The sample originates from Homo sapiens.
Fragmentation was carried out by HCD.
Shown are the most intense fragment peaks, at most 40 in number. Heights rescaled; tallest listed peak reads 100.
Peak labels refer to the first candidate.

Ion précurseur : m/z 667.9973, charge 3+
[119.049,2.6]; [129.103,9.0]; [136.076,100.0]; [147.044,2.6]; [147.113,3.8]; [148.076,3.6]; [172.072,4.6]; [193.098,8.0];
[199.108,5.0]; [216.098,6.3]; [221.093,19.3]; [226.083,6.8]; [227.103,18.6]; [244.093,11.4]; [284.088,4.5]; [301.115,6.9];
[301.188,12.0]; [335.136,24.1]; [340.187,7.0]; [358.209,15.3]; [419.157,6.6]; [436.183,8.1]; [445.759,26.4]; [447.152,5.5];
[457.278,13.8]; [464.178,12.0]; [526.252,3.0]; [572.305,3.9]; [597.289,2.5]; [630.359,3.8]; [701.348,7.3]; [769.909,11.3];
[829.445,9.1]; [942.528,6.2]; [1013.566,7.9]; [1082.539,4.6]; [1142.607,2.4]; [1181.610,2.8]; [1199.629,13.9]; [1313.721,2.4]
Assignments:
y1 +K	147.113
y3 +PG	301.188
y4 +G	358.209
y5 +V	457.278
y6 +D	572.305
y7 +E	701.348
y8 +K	829.445
y9 +L	942.528
y10 +A	1013.566
y11 +E	1142.607
y12 +G	1199.629
y15++ +PEI	769.909
b2 +YG	221.093
b3 +N	335.136
b4 +E	464.178
y1-H2O	129.103
y12-H2O	1181.610
b4-NH3	447.152
a2	193.098
a4	436.183
int. GN	172.072
int. EP-CO	199.108
int. NE-CO	216.098
int. NE-H2O	226.083
int. EP	227.103
int. NE	244.093
int. GNE	301.115
int. PEI	340.187
int. PEIGE	526.252
int. PEIGEA	597.289
imm Y	136.076
Proposed peptide: YGNEPEIGEALKEDVGPGK
Confidence: confident
Modified residues: none | Formula: C87H136N22O32 | Source protein: Aldo-keto reductase family 1 member A1 (AKR1A1, P14550) | Precursor neutral mass: 2000.970 Da